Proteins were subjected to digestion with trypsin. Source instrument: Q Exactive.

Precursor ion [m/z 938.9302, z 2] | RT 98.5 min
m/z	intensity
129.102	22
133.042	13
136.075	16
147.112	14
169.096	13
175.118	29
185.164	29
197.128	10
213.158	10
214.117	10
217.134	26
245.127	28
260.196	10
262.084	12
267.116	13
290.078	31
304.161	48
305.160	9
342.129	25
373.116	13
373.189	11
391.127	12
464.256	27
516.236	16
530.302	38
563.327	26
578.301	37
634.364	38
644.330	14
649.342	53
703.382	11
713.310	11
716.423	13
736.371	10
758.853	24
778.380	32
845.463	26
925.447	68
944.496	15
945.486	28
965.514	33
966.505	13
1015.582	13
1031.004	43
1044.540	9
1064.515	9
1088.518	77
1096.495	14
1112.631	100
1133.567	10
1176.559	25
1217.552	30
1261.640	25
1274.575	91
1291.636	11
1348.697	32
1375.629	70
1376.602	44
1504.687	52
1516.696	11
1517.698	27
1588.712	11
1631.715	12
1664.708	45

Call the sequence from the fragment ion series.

Precursor record: m/z 938.9302 | charge 2+ | neutral mass 1875.846 Da.

The y-ion series, read from the C-terminus, with a start of 19.018 (water plus a proton):
y1 175.118: +156.100 = R
y ion 578.301: +403.183 = a gap, left open
y ion 649.342: +71.041 = A
y ion 778.380: +129.038 = E
y ion 925.447: +147.067 = F
y ion 1088.518: +163.071 = Y
y ion 1217.552: +129.034 = E
y ion 1274.575: +57.023 = G
y ion 1375.629: +101.054 = T
y ion 1504.687: +129.058 = E
y ion 1664.708: +160.021 = C(+57.02)
Going from the last y ion to the whole peptide (MH+): 212.15 = maybe L/I + V; order not shown

From a start of one proton (1.007), the b ions read from the N-terminal end:
b2 213.158: +212.151 = maybe L/I + V; order not shown
b3 373.189: +160.031 = C(+57.02)

Combined: (212.151 Da)C[Carbamidomethyl]ETGEYFEA(403.183 Da)R. These steps give only the mass of each gap.

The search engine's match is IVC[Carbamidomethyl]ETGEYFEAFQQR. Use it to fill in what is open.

IV weighs 212.152, for the gap of 212.151.
FQQ weighs 403.186, for the gap of 403.183.
Whole peptide: calculated 1875.846 Da, measured 1875.846.

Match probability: 0.99
What each peak is: 133.042 (immonium C(cam)); 136.075 (immonium Y); 175.118 (y1); 185.164 (a2); 213.158 (b2); 373.116 (int. C[Carbamidomethyl]ET-H2O); 373.189 (b3); 391.127 (int. C[Carbamidomethyl]ET); 578.301 (y4); 649.342 (y5); 778.380 (y6); 925.447 (y7); 1088.518 (y8); 1217.552 (y9); 1274.575 (y10); 1375.629 (y11); 1504.687 (y12); 1664.708 (y13)